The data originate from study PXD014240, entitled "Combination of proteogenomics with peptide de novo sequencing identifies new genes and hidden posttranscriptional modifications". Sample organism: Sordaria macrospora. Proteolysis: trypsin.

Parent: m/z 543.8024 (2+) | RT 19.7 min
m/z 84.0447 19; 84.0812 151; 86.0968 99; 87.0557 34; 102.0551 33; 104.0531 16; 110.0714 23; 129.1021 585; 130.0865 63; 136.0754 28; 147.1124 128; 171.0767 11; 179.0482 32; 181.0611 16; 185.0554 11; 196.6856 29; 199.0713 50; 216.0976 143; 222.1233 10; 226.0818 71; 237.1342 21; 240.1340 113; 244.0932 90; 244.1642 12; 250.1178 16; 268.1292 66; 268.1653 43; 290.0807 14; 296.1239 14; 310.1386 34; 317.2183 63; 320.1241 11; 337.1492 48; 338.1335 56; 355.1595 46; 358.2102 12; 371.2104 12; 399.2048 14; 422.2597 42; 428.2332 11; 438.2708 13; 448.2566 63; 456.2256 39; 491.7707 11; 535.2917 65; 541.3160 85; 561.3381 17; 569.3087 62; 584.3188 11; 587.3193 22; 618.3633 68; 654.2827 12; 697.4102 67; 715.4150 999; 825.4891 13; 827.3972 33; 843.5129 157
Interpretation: NEKPGLMGLK
Probability: 99%
PTMs: none
Chemical formula: C47H83N13O14S
Calculated monoisotopic mass: 1085.5903 Da
Precursor error: -0.1 ppm
Matched intensity: 78%
Backbone bonds with an ion: 8 of 9
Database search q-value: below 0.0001
Protein match: Glutathione peroxidase (SMACR_06594, A0A8S8ZXK0)
Location: 175-184
Species: Sordaria macrospora
Measured neutral mass: 1085.590 Da
Residues the ladder does not order: N1-E2
Annotation: 715.42: y7, 129.10: y1-H2O, 843.51: y8, 84.08: Imm-K-NH3, 216.10: a2, 147.11: y1, 86.10: Imm-L/I, 244.09: b2, 226.08: b2-H2O, 618.36: y6, 535.29: precursor-NH3^2, 130.09: y1-NH3, 448.26: y4, 317.22: y3, 569.31: int. PGLMGL, 355.16: b3-NH3, 268.17: int. PGL, 422.26: y8^2, 456.23: int. PGLMG, 87.06: a1, 102.06: Imm-E, 827.40: b8, 84.04: Imm-E-H2O, 561.34: y5, 104.05: Imm-M, 399.20: int. PGLM, 358.21: y7^2